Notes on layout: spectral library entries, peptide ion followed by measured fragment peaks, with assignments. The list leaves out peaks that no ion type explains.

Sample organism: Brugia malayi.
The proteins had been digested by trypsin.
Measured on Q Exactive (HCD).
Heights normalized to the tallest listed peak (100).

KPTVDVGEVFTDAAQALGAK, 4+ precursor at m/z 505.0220
101.071 10 = Imm-Q | 102.055 12 = Imm-E | 120.081 100 = Imm-F | 129.066 11 = GA internal | 129.102 32 = y_1-H2O | 130.086 17 = y_1-NH3 | 147.112 28 = y_1 | 159.076 4 = GE-CO internal |
171.112 8 = LG internal | 185.128 5 = AL internal | 187.071 15 = GE internal | 199.107 6 = PT internal | 200.103 6 = AQ internal | 200.139 5 = y_2-H2O | 201.123 10 = y_2-NH3 | 209.128 7 = b_2-NH3 |
217.081 11 = TD internal | 221.128 5 = FT-CO internal | 226.154 11 = b_2 | 229.117 5 = EV internal | 231.112 9 = FT-H2O internal | 242.149 6 = ALG internal | 249.122 7 = FT internal | 271.138 5 = AAQ internal |
275.170 20 = y_3 | 288.116 6 = TDA internal | 313.186 4 = QAL internal | 346.139 5 = FTD-H2O internal | 364.148 6 = FTD internal | 388.252 13 = y_4 | 413.202 11 = PTVD internal | 426.268 4 = b_4 |
459.292 20 = y_5 | 523.288 5 = b_5-H2O | 541.298 17 = b_5 | 570.322 12 = y_6-NH3 | 587.348 12 = y_6 | 640.363 8 = b_6 | 658.384 8 = y_7 | 697.383 9 = b_7 |
729.418 5 = y_8 | 826.427 33 = b_8 | 844.447 12 = y_9 | 945.494 6 = y_10
Probability: 0.99

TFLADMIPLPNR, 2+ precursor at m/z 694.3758
104.053 12 = Imm-M | 120.081 88 = Imm-F | 157.133 7 = LA-CO internal | 158.092 8 = y_1-NH3 | 175.118 31 = y_1 | 183.149 15 = IP-CO internal | 185.128 8 = LA internal | 211.143 10 = IP internal |
212.102 15 = PN internal | 221.128 84 = a_2 | 233.164 8 = FL-CO internal | 249.122 53 = b_2 | 261.159 7 = FL internal | 300.154 19 = LAD internal | 362.206 12 = b_3 | 369.188 26 = y_3-NH3 |
386.213 19 = y_3 | 530.258 7 = b_5-H2O | 596.349 100 = y_5 | 661.297 7 = b_6-H2O | 679.306 7 = b_6 | 709.430 14 = y_6 | 840.473 17 = y_7 | 955.502 21 = y_8 |
1026.537 22 = y_9 | 1139.619 18 = y_10
Probability: 0.99

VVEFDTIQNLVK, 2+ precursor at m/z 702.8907
101.071 6 = Imm-Q | 102.055 9 = Imm-E | 120.080 59 = Imm-F | 129.102 15 = y_1-H2O | 130.086 12 = y_1-NH3 | 147.112 18 = y_1 | 171.148 100 = a_2 | 187.143 10 = TI-CO internal |
199.071 5 = DT-H2O internal | 199.143 55 = b_2 | 200.139 6 = NL-CO internal | 201.123 17 = VE-CO internal | 215.138 5 = TI internal | 217.081 8 = DT internal | 228.133 7 = NL internal | 229.117 14 = VE internal |
235.107 4 = FD-CO internal | 242.149 8 = IQ internal | 243.107 6 = QN internal | 246.180 10 = y_2 | 263.102 6 = FD internal | 328.185 16 = b_3 | 346.138 7 = FDT-H2O internal | 356.192 14 = IQN internal |
359.263 5 = y_3 | 364.149 4 = FDT internal | 473.306 9 = y_4 | 584.336 6 = y_5-NH3 | 601.364 17 = y_5 | 714.445 8 = y_6 | 815.495 13 = y_7 | 930.521 21 = y_8 |
1077.589 25 = y_9 | 1188.615 4 = y_10-H2O | 1206.633 31 = y_10
Probability: 0.99

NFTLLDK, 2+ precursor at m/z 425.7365
120.081 100 = Imm-F | 129.102 37 = y_1-H2O | 130.086 30 = y_1-NH3 | 147.112 36 = y_1 | 234.123 47 = a_2 | 244.128 8 = y_2-H2O | 245.091 5 = b_2-NH3 | 245.112 5 = y_2-NH3 |
262.118 11 = b_2 | 262.139 49 = y_2 | 375.222 26 = y_3 | 416.730 5 = parent-H2O 2+ | 488.306 22 = y_4 | 589.353 47 = y_5 | 736.417 6 = y_6
Probability: 0.99